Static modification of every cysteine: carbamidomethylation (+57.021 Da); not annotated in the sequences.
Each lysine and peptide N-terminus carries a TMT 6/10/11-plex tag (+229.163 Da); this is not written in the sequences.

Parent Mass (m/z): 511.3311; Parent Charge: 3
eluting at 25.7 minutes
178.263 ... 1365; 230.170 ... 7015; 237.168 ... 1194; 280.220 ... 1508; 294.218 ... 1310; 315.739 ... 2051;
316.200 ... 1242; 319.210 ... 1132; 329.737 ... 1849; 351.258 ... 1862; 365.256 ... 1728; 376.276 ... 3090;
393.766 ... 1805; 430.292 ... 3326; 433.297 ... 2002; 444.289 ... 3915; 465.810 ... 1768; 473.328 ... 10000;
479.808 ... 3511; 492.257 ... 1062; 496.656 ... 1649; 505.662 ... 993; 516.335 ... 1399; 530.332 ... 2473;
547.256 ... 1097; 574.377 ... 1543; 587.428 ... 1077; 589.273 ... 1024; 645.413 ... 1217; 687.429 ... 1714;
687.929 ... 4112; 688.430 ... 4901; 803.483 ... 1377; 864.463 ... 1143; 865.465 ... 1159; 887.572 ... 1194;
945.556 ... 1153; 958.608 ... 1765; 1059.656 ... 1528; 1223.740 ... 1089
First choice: KAAGTATPK
Confidence in the match: firm
Mods: only the fixed ones
Chemical formula: C60[13C]12H125N14[15N]3O18
Theoretical neutral mass: 1530.9702 Da
Share of listed intensity explained: 56%
Bond coverage: 8 of 8
Order not fixed by the main ion series: none
Labelled peaks:
376.276 y1 +K
473.328 y2 +P
237.168 y2++
574.377 y3 +T
645.413 y4 +A
803.483 y6 +GT
945.556 y8 +AA
587.428 b1 +K
294.218 b1++
329.737 b2++ +A
365.256 b3++ +A
393.766 b4++ +G
887.572 b5 +T
444.289 b5++
958.608 b6 +A
479.808 b6++
1059.656 b7 +T
530.332 b7++
230.170 tag ion

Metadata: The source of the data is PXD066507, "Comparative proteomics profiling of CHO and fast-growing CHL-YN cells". The biological source of the sample is Cricetulus griseus. Recorded for this sample: tmt channels: CHO-K1-IgG cells, CHL-YN-IgG cells, lung tissue (triplicates); fraction: 23. Protease for the digest: trypsin. For these measurements the instrument was Orbitrap Fusion Lumos and fragmentation was done by HCD.